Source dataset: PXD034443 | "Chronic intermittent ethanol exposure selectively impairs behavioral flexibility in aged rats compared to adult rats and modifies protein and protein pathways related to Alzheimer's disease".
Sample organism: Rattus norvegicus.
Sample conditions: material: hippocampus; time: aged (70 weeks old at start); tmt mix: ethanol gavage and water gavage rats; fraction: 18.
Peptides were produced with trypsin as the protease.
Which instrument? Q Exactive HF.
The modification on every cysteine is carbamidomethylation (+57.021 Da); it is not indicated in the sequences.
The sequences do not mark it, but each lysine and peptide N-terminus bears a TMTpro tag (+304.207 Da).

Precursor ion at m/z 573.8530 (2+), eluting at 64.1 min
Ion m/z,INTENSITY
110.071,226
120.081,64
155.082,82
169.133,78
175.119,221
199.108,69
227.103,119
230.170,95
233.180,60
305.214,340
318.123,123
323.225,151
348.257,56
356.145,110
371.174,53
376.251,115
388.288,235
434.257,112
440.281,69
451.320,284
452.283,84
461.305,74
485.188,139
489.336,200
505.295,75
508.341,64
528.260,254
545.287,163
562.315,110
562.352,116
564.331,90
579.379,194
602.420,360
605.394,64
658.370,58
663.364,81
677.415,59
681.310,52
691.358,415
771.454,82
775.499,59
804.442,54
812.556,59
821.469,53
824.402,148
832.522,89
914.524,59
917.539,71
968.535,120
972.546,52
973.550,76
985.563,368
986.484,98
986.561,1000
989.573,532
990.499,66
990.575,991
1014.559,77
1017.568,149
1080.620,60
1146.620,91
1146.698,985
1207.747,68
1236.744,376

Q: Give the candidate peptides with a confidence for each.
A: {"ALLPLCR": "95%"}

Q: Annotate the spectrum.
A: y1 at 175.119; whole tag at 305.214; y2-NH3 at 318.123; a1 at 348.257; b1 at 376.251; b2 at 489.336; y4-NH3 at 528.260; y4 at 545.287; b3 at 602.420; y5 at 658.370; y6 at 771.454; b5 at 812.556; precursor at 1146.698

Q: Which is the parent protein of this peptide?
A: Dual specificity protein phosphatase 15 (Dusp15, B4F7B7), residues 167 to 173; number of other genes with the same peptide: 1.